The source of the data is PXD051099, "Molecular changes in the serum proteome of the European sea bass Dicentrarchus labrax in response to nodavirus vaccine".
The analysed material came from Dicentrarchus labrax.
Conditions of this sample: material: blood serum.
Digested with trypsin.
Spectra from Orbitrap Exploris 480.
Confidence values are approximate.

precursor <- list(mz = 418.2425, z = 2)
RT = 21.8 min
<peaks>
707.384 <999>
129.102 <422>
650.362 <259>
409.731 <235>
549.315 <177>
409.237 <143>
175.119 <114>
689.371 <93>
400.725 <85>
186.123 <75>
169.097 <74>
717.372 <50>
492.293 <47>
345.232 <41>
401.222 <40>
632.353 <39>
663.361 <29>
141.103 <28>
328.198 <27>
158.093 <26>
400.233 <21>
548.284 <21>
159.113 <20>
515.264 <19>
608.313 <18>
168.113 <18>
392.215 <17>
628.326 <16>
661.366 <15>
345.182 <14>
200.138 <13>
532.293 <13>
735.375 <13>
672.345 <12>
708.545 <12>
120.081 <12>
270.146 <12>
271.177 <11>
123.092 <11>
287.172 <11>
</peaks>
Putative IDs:
  KGTGFGIR	99%
PTMs: none | Chemical formula: C37H62N12O10 | Calculated mass: 834.4712 Da | Share of listed intensity explained: 73% | Backbone bonds with an ion: 6 of 7
Peak annotations: 707.38 = y7, 650.36 = y6, 409.73 = parent-NH3++, 549.32 = y5, 409.24 = parent-H2O++, 175.12 = y1, 689.37 = y7-H2O, 186.12 = b2, 169.10 = b2-NH3, 492.29 = y4, 632.35 = y6-H2O, 328.20 = y3-NH3, 158.09 = y1-NH3, 548.28 = b6, 168.11 = b2-H2O, 661.37 = b7, 532.29 = y5-NH3, 120.08 = Imm-F, 270.15 = b3-NH3, 271.18 = y2-NH3, 287.17 = b3